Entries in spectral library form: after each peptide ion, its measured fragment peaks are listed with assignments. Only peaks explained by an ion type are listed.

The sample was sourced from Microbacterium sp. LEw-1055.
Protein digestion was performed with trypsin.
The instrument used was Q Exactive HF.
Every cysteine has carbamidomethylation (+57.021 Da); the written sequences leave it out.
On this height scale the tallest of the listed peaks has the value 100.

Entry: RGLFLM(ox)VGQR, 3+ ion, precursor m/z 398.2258
86.10	100	Imm-L/I
120.08	42	Imm-F
175.12	16	y1
327.22	10	b3
360.20	15	y3
459.27	31	y4
474.28	46	b4
559.37	11	a5
587.36	14	b5
ID confidence: 99%